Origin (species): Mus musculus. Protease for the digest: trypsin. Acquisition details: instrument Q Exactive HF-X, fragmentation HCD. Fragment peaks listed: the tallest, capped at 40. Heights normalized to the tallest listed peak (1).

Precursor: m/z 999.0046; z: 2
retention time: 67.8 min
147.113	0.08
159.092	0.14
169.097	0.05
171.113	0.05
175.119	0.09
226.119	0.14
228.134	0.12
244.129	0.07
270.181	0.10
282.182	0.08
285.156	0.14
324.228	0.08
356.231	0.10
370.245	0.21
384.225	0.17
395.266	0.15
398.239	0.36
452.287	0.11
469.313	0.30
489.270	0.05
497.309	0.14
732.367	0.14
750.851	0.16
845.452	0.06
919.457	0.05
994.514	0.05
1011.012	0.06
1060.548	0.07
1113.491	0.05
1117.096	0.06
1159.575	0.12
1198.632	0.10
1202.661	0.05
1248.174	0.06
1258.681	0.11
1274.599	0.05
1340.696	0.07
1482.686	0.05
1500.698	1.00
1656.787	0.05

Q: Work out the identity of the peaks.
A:
- y_1, 147.113
- immonium W, 159.092
- int. PA, 169.097
- b_2, 171.113
- int. GVA, 228.134
- b_3, 270.181
- int. GVAG, 285.156
- a_5, 370.245
- y_4-H2O, 384.225
- b_5, 398.239
- a_6, 469.313
- y_5, 489.270
- b_6, 497.309
- y_7, 732.367
- y_14++, 750.851
- y_8, 845.452
- y_11, 1159.575
- y_12, 1274.599
- y_14-H2O, 1482.686
- y_14, 1500.698
- y_16, 1656.787

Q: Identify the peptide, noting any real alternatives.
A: LGVAGVPEDGEQLGWSSPAK [99%]

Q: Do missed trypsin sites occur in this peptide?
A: No, none.

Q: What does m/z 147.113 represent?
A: The peak at m/z 147.113 is the ion y_1, which here means the last residue (K), charge 1+.